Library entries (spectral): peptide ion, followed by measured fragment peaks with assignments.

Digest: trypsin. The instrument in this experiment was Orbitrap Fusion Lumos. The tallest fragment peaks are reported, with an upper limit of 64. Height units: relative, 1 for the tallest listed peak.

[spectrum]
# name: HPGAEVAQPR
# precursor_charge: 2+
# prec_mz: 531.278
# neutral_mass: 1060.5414
Peak m/z  abundance  ion
110.0711  0.234  imm. H
155.0814  0.035  internal PG
175.1183  0.014  y1
204.1335  0.012
226.1183  0.034  internal QP
235.1185  0.274  b2
255.1440  0.043  y2-NH3
272.1717  0.040  y2
274.1289  0.085  b3-H2O
319.1624  0.011
355.1603  0.034  internal PGAE
400.2283  0.016  y3
454.2279  0.018  internal PGAEV
471.2645  0.067  y4
525.2556  0.010
570.3340  0.076  y5
699.3752  0.057  y6
770.4139  0.149  y7
772.3702  0.024  b8-H2O
790.3925  0.012
827.4355  0.485  y8
924.4876  0.700  y9
1043.5358  1.000
1061.5438  0.214  parent
Probability: 99%

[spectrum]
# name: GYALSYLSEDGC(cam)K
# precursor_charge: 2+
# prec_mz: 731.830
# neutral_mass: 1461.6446
Peak m/z  abundance  ion
110.0710  0.111
128.1069  0.229
129.1018  0.203  y1-H2O
130.0857  0.075  y1-NH3
136.0755  0.177  imm. Y
147.1126  0.152  y1
157.1324  0.061
159.0763  0.142
166.0605  0.075
173.1281  0.473  internal LS-CO
175.1181  0.075
187.0706  0.130
193.0969  0.425  a2
201.1230  0.288  internal LS
216.1329  0.060
218.1503  0.064
221.0919  0.545  b2
226.1551  0.133
234.1445  0.236
237.1342  0.164
240.1343  0.119
258.1079  0.083
288.1177  0.104
289.1866  0.066
292.1286  0.640  b3
364.1626  0.235  y3
365.1840  0.161
373.1343  0.082
379.1617  0.074
436.2235  0.168
479.1900  0.177  y4
507.2606  0.189
536.7579  0.072
606.3306  0.086
608.2340  0.139  y5
678.3675  0.067
695.2637  0.448  y6
715.3076  0.063
722.8839  0.085
723.3713  0.106
752.3547  0.067
806.4071  0.184
808.3499  0.461  y7
905.4820  0.076
935.4545  0.129
971.4104  0.445  y8
1040.4415  0.076  y9-H2O
1058.4436  1.000  y9
1063.5477  0.079
1072.5105  0.107
1129.4932  0.059
1150.5763  0.127
1171.5334  0.277  y10
1173.5455  0.122
1237.6213  0.339
1242.5671  0.086  y11
1244.5812  0.207
1334.6700  0.639
1391.6562  0.233
1520.6970  0.223
1619.7650  0.206
1734.7952  0.236
1805.8358  0.350
1991.8812  0.376
Probability: 99%

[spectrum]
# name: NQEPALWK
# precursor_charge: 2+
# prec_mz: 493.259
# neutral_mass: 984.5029
Peak m/z  abundance  ion
110.0711  0.090
115.0502  0.067
120.0806  0.238
129.1022  0.117  y1-H2O
130.0862  0.109  y1-NH3
131.0809  0.054
132.0766  0.299
147.1127  0.206  y1
159.0909  0.109  imm. W
167.0445  0.032
169.0967  0.091  internal PA
181.0598  0.041
184.0718  0.079
185.1640  0.054
198.0865  0.051
209.0554  0.130
226.0818  0.276  b2-NH3
230.0772  0.106
235.1188  0.060
238.1177  0.037
243.1084  0.233  b2
263.1021  0.043
282.1808  0.170  internal PAL
285.1337  0.034
296.0872  0.204
307.6850  0.118  y5²⁺
310.1018  0.040
316.1666  0.038  y2-NH3
321.0706  0.046
333.1912  0.470  y2
337.1137  0.050
338.0965  0.167
348.1880  0.047
355.1259  0.059  b3-NH3
365.2183  0.075
372.1512  0.089  b3
393.2141  0.042
409.1699  0.030
411.2221  0.038  internal EPAL
440.2657  0.056
446.2762  0.150  y3
467.2317  0.031
467.7224  0.031
468.2637  0.066
475.7385  0.105
476.2344  0.080
485.3079  0.060
495.2534  0.072
505.2032  0.053
517.3169  0.106  y4
575.2894  0.060
579.2861  0.031
614.3647  1.000  y5
643.3732  0.048
713.3571  0.029
723.3639  0.061
725.3971  0.263  y6-H2O
743.4052  0.201  y6
759.3660  0.030
838.3889  0.034
853.4520  0.123  y7-H2O
854.4404  0.044  y7-NH3
881.4511  0.085
1222.5736  0.073
Probability: 99%